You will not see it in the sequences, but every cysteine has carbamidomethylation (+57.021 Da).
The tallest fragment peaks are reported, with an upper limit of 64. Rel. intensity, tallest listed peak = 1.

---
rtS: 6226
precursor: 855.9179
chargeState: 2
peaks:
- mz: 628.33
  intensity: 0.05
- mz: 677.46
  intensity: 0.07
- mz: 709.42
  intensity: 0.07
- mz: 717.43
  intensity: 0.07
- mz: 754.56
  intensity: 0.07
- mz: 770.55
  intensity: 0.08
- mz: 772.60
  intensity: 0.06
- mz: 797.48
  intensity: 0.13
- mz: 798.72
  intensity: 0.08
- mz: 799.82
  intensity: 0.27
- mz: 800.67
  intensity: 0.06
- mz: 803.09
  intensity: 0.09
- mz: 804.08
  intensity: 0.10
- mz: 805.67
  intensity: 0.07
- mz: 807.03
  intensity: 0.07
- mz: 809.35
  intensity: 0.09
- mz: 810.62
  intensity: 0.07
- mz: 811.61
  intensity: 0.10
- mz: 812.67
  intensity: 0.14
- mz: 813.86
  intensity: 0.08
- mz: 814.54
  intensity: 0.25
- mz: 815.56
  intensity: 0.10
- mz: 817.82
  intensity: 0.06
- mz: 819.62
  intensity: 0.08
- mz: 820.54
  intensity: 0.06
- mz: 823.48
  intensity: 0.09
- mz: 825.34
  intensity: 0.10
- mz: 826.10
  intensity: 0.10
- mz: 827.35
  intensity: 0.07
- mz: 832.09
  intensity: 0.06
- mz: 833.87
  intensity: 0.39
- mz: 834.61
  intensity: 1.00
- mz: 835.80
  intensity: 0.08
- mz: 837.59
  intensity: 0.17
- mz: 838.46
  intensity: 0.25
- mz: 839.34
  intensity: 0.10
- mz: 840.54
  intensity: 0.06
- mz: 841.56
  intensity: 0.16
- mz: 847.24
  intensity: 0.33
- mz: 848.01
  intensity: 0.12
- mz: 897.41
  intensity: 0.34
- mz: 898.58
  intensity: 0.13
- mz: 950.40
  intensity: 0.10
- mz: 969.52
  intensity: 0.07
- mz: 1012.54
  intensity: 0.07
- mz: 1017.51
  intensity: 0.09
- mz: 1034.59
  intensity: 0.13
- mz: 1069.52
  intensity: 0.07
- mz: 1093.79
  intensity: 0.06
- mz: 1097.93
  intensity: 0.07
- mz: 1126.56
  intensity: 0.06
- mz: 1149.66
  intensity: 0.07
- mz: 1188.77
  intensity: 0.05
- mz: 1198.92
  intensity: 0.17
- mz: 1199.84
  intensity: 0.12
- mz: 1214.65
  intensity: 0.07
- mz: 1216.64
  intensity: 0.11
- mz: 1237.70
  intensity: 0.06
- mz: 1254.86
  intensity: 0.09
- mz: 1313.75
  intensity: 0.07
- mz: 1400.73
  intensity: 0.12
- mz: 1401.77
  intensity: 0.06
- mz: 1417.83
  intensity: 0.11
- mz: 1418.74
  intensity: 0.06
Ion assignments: y5 = 677.46, y7 = 897.41, y8 = 1012.54, y10 = 1214.65, y11 = 1313.75, b5 = 628.33, b7 = 814.54, b9 = 1034.59, b11 = 1254.86, b12 = 1417.83, y6-NH3 = 823.48, b7-NH3 = 797.48, b9-NH3 = 1017.51, b11-NH3 = 1237.70, b12-NH3 = 1400.73, prec-H2O^2 = 847.24, b7 M+1 = 815.56, y7 M+1 = 898.58, b12-NH3 M+1 = 1401.77, b12 M+1 = 1418.74
Candidate sequences:
1) (carb)-RVVVMADGYYGYFK, probability 85%
2) something else, probability 15%
Modified residues: carbamylation on the N-terminus | Error: -1.4 ppm | Matched intensity: 31% | Bond coverage: 8 of 13 | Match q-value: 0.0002 | Source protein: Iron(3+)-hydroxamate-binding protein FhuD (fhuD, P37580) | Observed mass: 1709.821 Da

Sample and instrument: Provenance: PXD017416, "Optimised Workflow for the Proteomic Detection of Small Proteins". This one is from Bacillus subtilis subsp. subtilis str. 168. Experimental condition: strain: 168 trp+; material: cells; extract: Lys-C digest; method: LTQ Orbitrap Elite, CID. Ion dissociation was performed by CID. Fragment masses are of low resolution, good to about 0.5 m/z.